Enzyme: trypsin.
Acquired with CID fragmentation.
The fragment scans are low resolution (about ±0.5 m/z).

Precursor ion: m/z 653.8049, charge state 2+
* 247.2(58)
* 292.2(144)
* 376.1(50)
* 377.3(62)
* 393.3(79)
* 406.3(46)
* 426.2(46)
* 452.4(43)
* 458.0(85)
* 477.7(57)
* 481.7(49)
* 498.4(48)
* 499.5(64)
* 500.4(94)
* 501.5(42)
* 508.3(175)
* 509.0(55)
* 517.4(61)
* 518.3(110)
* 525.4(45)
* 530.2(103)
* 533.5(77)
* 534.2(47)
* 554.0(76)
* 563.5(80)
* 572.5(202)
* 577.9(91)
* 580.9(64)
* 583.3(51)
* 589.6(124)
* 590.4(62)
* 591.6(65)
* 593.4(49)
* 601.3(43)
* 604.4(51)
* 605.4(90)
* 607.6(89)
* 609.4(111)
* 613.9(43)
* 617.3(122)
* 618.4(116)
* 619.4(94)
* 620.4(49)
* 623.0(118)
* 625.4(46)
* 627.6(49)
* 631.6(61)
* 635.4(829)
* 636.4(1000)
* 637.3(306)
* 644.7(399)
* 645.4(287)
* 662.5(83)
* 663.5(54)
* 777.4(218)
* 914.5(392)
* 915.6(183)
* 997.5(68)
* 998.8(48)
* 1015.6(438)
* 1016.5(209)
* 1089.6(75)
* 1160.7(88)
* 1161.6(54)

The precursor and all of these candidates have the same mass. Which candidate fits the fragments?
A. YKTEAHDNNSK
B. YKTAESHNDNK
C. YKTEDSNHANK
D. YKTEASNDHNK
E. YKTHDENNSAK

E.

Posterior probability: 99%
Annotation: y5 (533.5), y6 (662.5), y7 (777.4), y8 (914.5), y8^2+ (458.0), y9 (1015.6), y9^2+ (508.3), y10^2+ (572.5), b2 (292.2), b3 (393.3), b4 (530.2), b9 (1089.6), b10 (1160.7), y9-18 (997.5), y10-18^2+ (563.5), precursor-18^2+ (644.7), y8 iso1 (915.6), y9 iso1 (1016.5), b10 iso1 (1161.6)